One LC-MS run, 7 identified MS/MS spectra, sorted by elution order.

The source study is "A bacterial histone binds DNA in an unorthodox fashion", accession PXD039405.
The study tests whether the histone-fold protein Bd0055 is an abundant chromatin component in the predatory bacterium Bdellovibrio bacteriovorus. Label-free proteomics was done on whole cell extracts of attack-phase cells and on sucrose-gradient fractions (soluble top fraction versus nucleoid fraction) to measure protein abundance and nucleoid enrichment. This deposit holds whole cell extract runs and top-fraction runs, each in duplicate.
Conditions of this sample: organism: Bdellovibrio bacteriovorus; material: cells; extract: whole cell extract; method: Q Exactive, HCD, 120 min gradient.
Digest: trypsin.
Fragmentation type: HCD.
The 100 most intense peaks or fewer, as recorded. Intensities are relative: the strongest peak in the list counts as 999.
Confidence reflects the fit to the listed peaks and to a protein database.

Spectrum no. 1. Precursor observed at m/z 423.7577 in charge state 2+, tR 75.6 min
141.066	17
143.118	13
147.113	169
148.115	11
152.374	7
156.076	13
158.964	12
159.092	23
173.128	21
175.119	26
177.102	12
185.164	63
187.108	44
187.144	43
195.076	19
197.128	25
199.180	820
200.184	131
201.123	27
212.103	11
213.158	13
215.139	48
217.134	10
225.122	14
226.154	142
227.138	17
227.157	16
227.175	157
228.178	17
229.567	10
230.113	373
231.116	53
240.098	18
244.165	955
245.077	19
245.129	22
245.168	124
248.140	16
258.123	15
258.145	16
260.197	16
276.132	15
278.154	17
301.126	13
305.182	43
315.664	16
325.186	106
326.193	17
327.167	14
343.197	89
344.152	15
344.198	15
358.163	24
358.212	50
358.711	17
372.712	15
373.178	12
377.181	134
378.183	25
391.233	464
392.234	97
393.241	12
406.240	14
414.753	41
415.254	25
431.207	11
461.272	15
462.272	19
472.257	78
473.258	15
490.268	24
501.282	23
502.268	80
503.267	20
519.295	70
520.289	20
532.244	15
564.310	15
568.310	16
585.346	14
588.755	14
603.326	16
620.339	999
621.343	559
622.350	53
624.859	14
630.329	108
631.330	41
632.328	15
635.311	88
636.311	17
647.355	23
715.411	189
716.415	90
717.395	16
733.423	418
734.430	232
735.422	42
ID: LLTQFPK
Est. probability: 99%
What each peak is:
m/z 147.113: y1+
m/z 244.165: y2+
m/z 391.233: y3+
m/z 519.295: y4+
m/z 620.339: y5+
m/z 733.423: y6+
m/z 227.175: b2+
m/z 226.154: y2-H2O+
m/z 227.138: y2-NH3+
m/z 501.282: y4-H2O+
m/z 502.268: y4-NH3+
m/z 715.411: y6-H2O+
m/z 358.212: y6-H2O++
m/z 199.180: a2+
m/z 414.753: precursor-H2O++
m/z 187.144: internal LT-CO
m/z 197.128: internal LT-H2O
m/z 212.103: internal TQ-H2O
m/z 215.139: internal LT
m/z 217.134: internal FP-CO
m/z 230.113: internal TQ
m/z 245.129: internal FP
m/z 248.140: internal QF-CO
m/z 276.132: internal QF
m/z 325.186: internal LTQ-H2O
m/z 343.197: internal LTQ
m/z 377.181: internal TQF
m/z 490.268: internal LTQF
m/z 148.115: y1+ 13C
m/z 200.184: a2+ 13C
m/z 227.157: y2-H2O+ 13C
m/z 228.178: b2+ 13C
m/z 231.116: internal TQ 13C
m/z 245.168: y2+ 13C
m/z 344.198: internal LTQ 13C
m/z 358.711: y6-H2O++ 13C
m/z 378.183: internal TQF 13C
m/z 392.234: y3+ 13C
m/z 393.241: y3+ 13C2
m/z 415.254: precursor-H2O++ 13C
m/z 503.267: y4-NH3+ 13C
m/z 621.343: y5+ 13C
m/z 622.350: y5+ 13C2
m/z 716.415: y6-H2O+ 13C
m/z 734.430: y6+ 13C

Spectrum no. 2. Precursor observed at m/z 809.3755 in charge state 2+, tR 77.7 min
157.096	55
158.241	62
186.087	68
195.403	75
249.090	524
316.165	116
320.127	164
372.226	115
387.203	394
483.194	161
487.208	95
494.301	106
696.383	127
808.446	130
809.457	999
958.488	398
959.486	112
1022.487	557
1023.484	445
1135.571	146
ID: M(ox)TAYLPASSDM(ox)TIGK
Est. probability: 90%
What each peak is:
m/z 1022.487: y10+
m/z 1135.571: y11+
m/z 249.090: b2+
m/z 320.127: b3+
m/z 483.194: b4+
m/z 958.488: y10-CH4SO+
m/z 959.486: y10-CH4SO+ 13C
m/z 1023.484: y10+ 13C

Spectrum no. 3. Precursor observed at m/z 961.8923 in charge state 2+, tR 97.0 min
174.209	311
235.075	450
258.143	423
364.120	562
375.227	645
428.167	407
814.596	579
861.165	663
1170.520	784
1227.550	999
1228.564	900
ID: M(ox)SEQGM(ox)GPDDFASYVEK
Est. probability: 90%
What each peak is:
m/z 375.227: y3+
m/z 1170.520: y10+
m/z 1227.550: y11+
m/z 235.075: b2+
m/z 364.120: b3+
m/z 258.143: y2-H2O+

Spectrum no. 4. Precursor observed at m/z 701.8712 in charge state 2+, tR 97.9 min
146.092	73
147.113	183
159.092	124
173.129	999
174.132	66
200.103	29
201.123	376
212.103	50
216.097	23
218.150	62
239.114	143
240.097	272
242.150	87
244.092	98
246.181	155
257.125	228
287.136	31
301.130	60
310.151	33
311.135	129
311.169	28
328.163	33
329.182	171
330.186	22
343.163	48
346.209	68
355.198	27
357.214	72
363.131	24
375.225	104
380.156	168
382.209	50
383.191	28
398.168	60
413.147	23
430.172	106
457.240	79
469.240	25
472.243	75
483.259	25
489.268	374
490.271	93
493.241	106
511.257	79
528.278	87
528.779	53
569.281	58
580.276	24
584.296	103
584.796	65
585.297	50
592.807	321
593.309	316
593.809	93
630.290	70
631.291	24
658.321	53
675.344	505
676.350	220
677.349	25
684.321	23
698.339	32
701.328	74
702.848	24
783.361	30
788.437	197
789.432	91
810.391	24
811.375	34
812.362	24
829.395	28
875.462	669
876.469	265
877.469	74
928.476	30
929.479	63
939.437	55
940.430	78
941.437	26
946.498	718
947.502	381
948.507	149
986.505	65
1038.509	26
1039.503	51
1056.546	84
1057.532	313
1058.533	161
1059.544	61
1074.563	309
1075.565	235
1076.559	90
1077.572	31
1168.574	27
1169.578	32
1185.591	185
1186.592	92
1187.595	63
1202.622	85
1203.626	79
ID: SLQQASLWNEVK
Est. probability: 99%
What each peak is:
m/z 147.113: y1+
m/z 246.181: y2+
m/z 375.225: y3+
m/z 489.268: y4+
m/z 675.344: y5+
m/z 788.437: y6+
m/z 875.462: y7+
m/z 946.498: y8+
m/z 1074.563: y9+
m/z 1202.622: y10+
m/z 201.123: b2+
m/z 329.182: b3+
m/z 457.240: b4+
m/z 528.278: b5+
m/z 357.214: y3-H2O+
m/z 472.243: y4-NH3+
m/z 658.321: y5-NH3+
m/z 929.479: y8-NH3+
m/z 1056.546: y9-H2O+
m/z 1057.532: y9-NH3+
m/z 1185.591: y10-NH3+
m/z 592.807: y10-H2O++
m/z 311.169: b3-H2O+
m/z 511.257: b5-NH3+
m/z 173.129: a2+
m/z 200.103: internal QA
m/z 216.097: internal NE-CO
m/z 242.150: internal LQ
m/z 244.092: internal NE
m/z 257.125: internal QQ
m/z 287.136: internal QAS
m/z 301.130: internal WN
m/z 328.163: internal QQA
m/z 343.163: internal NEV
m/z 430.172: internal WNE
m/z 159.092: imm. W
m/z 174.132: a2+ 13C
m/z 330.186: b3+ 13C
m/z 490.271: y4+ 13C
m/z 593.309: y10-H2O++ 13C
m/z 593.809: y10-H2O++ 13C2
m/z 676.350: y5+ 13C
m/z 677.349: y5+ 13C2
m/z 876.469: y7+ 13C
m/z 877.469: y7+ 13C2
m/z 947.502: y8+ 13C
m/z 948.507: y8+ 13C2
m/z 1058.533: y9-NH3+ 13C
m/z 1059.544: y9-NH3+ 13C2
m/z 1075.565: y9+ 13C
m/z 1076.559: y9+ 13C2
m/z 1077.572: y9+ 13C3
m/z 1186.592: y10-NH3+ 13C
m/z 1187.595: y10-NH3+ 13C2
m/z 1203.626: y10+ 13C

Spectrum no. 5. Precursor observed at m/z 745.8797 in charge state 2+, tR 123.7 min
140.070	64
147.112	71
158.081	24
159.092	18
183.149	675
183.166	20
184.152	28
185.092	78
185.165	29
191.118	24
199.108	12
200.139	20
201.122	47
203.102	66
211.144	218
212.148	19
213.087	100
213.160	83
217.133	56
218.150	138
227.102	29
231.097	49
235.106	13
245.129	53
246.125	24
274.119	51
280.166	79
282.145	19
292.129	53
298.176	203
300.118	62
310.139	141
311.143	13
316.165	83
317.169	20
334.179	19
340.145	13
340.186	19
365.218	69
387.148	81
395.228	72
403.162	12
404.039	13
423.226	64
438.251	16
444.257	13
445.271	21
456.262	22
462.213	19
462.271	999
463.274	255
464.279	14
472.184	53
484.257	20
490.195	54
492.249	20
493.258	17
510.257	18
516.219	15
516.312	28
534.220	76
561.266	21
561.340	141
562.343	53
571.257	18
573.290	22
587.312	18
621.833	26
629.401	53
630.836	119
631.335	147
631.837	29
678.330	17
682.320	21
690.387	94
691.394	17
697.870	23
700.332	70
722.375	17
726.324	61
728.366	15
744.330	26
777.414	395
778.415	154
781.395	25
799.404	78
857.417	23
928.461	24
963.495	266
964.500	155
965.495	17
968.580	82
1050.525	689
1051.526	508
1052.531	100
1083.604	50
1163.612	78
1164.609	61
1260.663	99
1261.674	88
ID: ETPISWSEVPFAK
Est. probability: 99%
What each peak is:
m/z 147.112: y1+
m/z 218.150: y2+
m/z 365.218: y3+
m/z 462.271: y4+
m/z 561.340: y5+
m/z 690.387: y6+
m/z 777.414: y7+
m/z 963.495: y8+
m/z 1050.525: y9+
m/z 1163.612: y10+
m/z 1260.663: y11+
m/z 630.836: y11++
m/z 231.097: b2+
m/z 200.139: y2-H2O+
m/z 201.122: y2-NH3+
m/z 621.833: y11-H2O++
m/z 213.087: b2-H2O+
m/z 310.139: b3-H2O+
m/z 423.226: b4-H2O+
m/z 510.257: b5-H2O+
m/z 203.102: a2+
m/z 183.149: internal PI-CO
m/z 199.108: internal TP
m/z 211.144: internal PI
m/z 217.133: internal PF-CO
m/z 245.129: internal PF
m/z 246.125: internal SW-CO
m/z 274.119: internal SW
m/z 280.166: internal PIS-H2O
m/z 298.176: internal PIS
m/z 316.165: internal PFA
m/z 403.162: internal WSE
m/z 484.257: internal PISW
m/z 490.195: internal SWSE
m/z 700.332: internal PISWSE
m/z 159.092: imm. W
m/z 184.152: internal PI-CO 13C
m/z 212.148: internal PI 13C
m/z 311.143: b3-H2O+ 13C
m/z 317.169: internal PFA 13C
m/z 463.274: y4+ 13C
m/z 464.279: y4+ 13C2
m/z 562.343: y5+ 13C
m/z 631.335: y11++ 13C
m/z 631.837: y11++ 13C2
m/z 691.394: y6+ 13C
m/z 778.415: y7+ 13C
m/z 964.500: y8+ 13C
m/z 965.495: y8+ 13C2
m/z 1051.526: y9+ 13C
m/z 1052.531: y9+ 13C2
m/z 1164.609: y10+ 13C
m/z 1261.674: y11+ 13C
Probable co-eluting peptide: MHSTSLSLAQVDPEILAAINK, charge 3, m/z 746.73; its peaks: y5+ 516.312, y6+ 629.401, b7+ 744.330, b8+ 857.417, b9+ 928.461, y9+ 968.580, y10+ 1083.604

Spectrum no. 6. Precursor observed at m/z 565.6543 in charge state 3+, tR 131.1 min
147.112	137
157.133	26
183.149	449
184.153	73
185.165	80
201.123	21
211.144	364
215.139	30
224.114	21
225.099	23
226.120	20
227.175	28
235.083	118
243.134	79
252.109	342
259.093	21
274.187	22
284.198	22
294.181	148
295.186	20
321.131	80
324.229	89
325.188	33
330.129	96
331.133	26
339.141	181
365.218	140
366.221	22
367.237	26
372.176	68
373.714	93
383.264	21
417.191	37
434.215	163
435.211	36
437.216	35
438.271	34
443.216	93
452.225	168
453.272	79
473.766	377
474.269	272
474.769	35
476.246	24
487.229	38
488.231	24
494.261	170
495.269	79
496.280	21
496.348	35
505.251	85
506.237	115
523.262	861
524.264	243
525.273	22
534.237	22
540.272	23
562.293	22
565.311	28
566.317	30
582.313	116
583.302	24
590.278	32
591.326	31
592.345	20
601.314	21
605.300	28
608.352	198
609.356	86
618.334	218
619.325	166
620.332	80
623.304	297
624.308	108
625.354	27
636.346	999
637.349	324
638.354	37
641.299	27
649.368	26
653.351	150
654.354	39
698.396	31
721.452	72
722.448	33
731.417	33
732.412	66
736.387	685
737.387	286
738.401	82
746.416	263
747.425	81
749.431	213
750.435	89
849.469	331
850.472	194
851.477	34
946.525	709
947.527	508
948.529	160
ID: NHSIALIPLIEEAFK
Est. probability: 99%
What each peak is:
m/z 147.112: y1+
m/z 294.181: y2+
m/z 365.218: y3+
m/z 494.261: y4+
m/z 623.304: y5+
m/z 736.387: y6+
m/z 849.469: y7+
m/z 946.525: y8+
m/z 473.766: y8++
m/z 252.109: b2+
m/z 339.141: b3+
m/z 452.225: b4+
m/z 523.262: b5+
m/z 636.346: b6+
m/z 749.431: b7+
m/z 476.246: y4-H2O+
m/z 235.083: b2-NH3+
m/z 321.131: b3-H2O+
m/z 434.215: b4-H2O+
m/z 505.251: b5-H2O+
m/z 506.237: b5-NH3+
m/z 618.334: b6-H2O+
m/z 619.325: b6-NH3+
m/z 731.417: b7-H2O+
m/z 592.345: b11-H2O++
m/z 224.114: a2+
m/z 495.269: a5+
m/z 608.352: a6+
m/z 183.149: internal IP-CO
m/z 201.123: internal SI
m/z 211.144: internal IP
m/z 215.139: internal IE-CO
m/z 225.099: internal HS
m/z 227.175: internal LI
m/z 243.134: internal IE
m/z 259.093: internal EE
m/z 324.229: internal LIP
m/z 330.129: internal EEA
m/z 372.176: internal IEE
m/z 443.216: internal IEEA
m/z 453.272: internal PLIE
m/z 582.313: internal PLIEE
m/z 653.351: internal PLIEEA
m/z 184.153: internal IP-CO 13C
m/z 295.186: y2+ 13C
m/z 331.133: internal EEA 13C
m/z 366.221: y3+ 13C
m/z 474.269: y8++ 13C
m/z 474.769: y8++ 13C2
m/z 524.264: b5+ 13C
m/z 525.273: b5+ 13C2
m/z 609.356: a6+ 13C
m/z 620.332: b6-NH3+ 13C
m/z 624.308: y5+ 13C
m/z 637.349: b6+ 13C
m/z 638.354: b6+ 13C2
m/z 654.354: internal PLIEEA 13C
m/z 737.387: y6+ 13C
m/z 750.435: b7+ 13C
m/z 850.472: y7+ 13C
m/z 851.477: y7+ 13C2
m/z 947.527: y8+ 13C
m/z 948.529: y8+ 13C2

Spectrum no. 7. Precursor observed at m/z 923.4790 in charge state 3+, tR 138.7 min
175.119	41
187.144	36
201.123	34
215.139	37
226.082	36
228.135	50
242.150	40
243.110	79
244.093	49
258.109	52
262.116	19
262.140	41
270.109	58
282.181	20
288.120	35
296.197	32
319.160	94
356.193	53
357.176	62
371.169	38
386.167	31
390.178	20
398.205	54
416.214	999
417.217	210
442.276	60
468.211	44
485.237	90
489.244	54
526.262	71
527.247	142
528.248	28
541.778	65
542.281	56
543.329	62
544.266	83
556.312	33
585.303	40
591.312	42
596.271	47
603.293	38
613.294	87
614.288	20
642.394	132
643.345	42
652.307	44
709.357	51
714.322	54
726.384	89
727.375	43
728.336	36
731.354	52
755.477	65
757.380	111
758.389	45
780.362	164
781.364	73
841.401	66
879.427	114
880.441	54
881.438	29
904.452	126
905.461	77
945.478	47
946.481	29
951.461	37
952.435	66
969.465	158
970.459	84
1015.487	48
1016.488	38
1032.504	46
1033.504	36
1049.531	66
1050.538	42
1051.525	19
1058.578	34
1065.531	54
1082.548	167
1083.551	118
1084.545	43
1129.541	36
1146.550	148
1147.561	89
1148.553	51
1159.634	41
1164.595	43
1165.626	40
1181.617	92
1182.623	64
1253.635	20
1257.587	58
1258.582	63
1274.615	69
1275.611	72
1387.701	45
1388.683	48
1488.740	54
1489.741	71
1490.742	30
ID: LNQEQIDQLVVTLQNQFNVQPGDK
Est. probability: 99%
What each peak is:
m/z 262.140: y2+
m/z 319.160: y3+
m/z 416.214: y4+
m/z 544.266: y5+
m/z 643.345: y6+
m/z 757.380: y7+
m/z 904.452: y8+
m/z 1032.504: y9+
m/z 1146.550: y10+
m/z 1274.615: y11+
m/z 1387.701: y12+
m/z 1488.740: y13+
m/z 228.135: b2+
m/z 356.193: b3+
m/z 485.237: b4+
m/z 613.294: b5+
m/z 726.384: b6+
m/z 841.401: b7+
m/z 969.465: b8+
m/z 1082.548: b9+
m/z 1181.617: b10+
m/z 398.205: y4-H2O+
m/z 526.262: y5-H2O+
m/z 527.247: y5-NH3+
m/z 1015.487: y9-NH3+
m/z 1129.541: y10-NH3+
m/z 1257.587: y11-NH3+
m/z 468.211: b4-NH3+
m/z 596.271: b5-NH3+
m/z 709.357: b6-NH3+
m/z 951.461: b8-H2O+
m/z 952.435: b8-NH3+
m/z 1065.531: b9-NH3+
m/z 1164.595: b10-NH3+
m/z 585.303: a5+
m/z 187.144: internal TL-CO
m/z 201.123: internal VT
m/z 215.139: internal TL
m/z 242.150: internal QI
m/z 243.110: internal NQ
m/z 244.093: internal DQ
m/z 258.109: internal QE
m/z 262.116: internal FN
m/z 270.109: internal PGD
m/z 357.176: internal QID
m/z 371.169: internal QNQ
m/z 386.167: internal QEQ
m/z 390.178: internal NQF
m/z 489.244: internal QFNV
m/z 417.217: y4+ 13C
m/z 528.248: y5-NH3+ 13C
m/z 758.389: y7+ 13C
m/z 905.461: y8+ 13C
m/z 1016.488: y9-NH3+ 13C
m/z 1033.504: y9+ 13C
m/z 1083.551: b9+ 13C
m/z 1084.545: b9+ 13C2
m/z 1147.561: y10+ 13C
m/z 1182.623: b10+ 13C
m/z 1258.582: y11-NH3+ 13C
m/z 1275.611: y11+ 13C
m/z 1489.741: y13+ 13C
m/z 1490.742: y13+ 13C2